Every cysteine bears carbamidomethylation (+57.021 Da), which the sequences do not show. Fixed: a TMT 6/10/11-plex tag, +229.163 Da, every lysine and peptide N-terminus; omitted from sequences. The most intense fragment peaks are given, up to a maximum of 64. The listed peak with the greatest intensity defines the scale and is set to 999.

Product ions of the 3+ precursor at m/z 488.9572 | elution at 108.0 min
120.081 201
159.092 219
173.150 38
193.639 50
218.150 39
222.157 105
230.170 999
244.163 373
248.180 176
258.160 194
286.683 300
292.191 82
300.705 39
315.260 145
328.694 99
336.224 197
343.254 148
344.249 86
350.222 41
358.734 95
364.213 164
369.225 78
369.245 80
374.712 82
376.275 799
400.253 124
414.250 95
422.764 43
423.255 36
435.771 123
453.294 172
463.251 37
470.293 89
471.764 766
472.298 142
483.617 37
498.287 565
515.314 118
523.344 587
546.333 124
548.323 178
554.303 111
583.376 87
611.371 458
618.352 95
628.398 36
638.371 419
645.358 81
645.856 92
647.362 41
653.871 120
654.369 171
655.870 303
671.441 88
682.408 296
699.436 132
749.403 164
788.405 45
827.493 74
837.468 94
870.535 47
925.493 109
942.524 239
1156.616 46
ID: REIAQDFK, secure, 99%
Formula: C60[13C]8H111N15[15N]2O18
Mass error: -0.3 ppm
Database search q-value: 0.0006
Specificity: one end was not made by the enzyme
Peak assignments: 376.275 is y1; 523.344 is y2; 638.371 is y3; 837.468 is y5; 193.639 is b1^2; 515.314 is b2; 258.160 is b2^2; 628.398 is b3; 699.436 is b4; 350.222 is b4^2; 827.493 is b5; 414.250 is b5^2; 942.524 is b6; 471.764 is b6^2; 749.403 is y4-17; 374.712 is y4-18^2; 498.287 is b2-17; 611.371 is b3-17; 682.408 is b4-17; 925.493 is b6-17; 463.251 is b6-17^2; 671.441 is a4; 120.081 is F immonium; 230.170 is cleaved tag

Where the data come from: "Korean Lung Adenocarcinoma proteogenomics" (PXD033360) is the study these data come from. The specimen is from Homo sapiens. Sample details: material: lung tissue; clinical group: never-smoker lung adenocarcinoma without EGFR or ALK alteration; extract: tryptic peptides, high-pH reversed-phase fraction, global proteome; fraction: 16. Protein cleavage by trypsin. The peptide ions were fragmented by HCD; the mass spectrometer was Q Exactive.